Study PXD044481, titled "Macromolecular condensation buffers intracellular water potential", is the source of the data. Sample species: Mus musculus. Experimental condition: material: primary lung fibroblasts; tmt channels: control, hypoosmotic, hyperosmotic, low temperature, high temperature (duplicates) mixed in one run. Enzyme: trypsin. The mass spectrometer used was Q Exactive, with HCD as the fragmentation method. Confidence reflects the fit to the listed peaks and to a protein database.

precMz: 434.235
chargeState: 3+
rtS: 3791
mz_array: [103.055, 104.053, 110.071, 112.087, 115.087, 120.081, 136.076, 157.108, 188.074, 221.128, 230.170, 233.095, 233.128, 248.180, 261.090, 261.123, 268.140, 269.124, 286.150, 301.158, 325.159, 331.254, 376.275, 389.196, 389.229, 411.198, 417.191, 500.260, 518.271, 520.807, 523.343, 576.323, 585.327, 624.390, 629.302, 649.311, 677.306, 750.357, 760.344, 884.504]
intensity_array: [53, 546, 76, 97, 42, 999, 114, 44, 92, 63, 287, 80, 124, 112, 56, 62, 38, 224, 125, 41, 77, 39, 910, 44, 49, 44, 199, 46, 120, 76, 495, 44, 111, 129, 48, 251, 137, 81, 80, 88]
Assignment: MERPYTFK[+229.1629]
Confidence in the match: firm
Other contenders: none close
Mods: a TMT 6/10/11-plex tag on K8
Cleavages seen: 6 of 7
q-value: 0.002
Neutral mass: 1299.683 Da
Order not shown by the fragments: P4-Y5
Identified fragments: 120.081: imm F | 376.275: y1 | 104.053: imm M | 523.343: y2 | 230.170: whole tag | 649.311: a5 | 417.191: b3 | 677.306: b5 | 624.390: y3 | 286.150: internal-ER | 233.128: internal-PY-CO | 518.271: internal-RPYT | 136.076: imm Y | 585.327: y7++ | 112.087: imm R-NH3 | 884.504: y5 | 233.095: a2 | 760.344: b6-H2O | 520.807: y6++ | 261.123: internal-PY | 261.090: b2 | 389.196: a3 | 576.323: y7-H2O++ | 268.140: internal-ER-H2O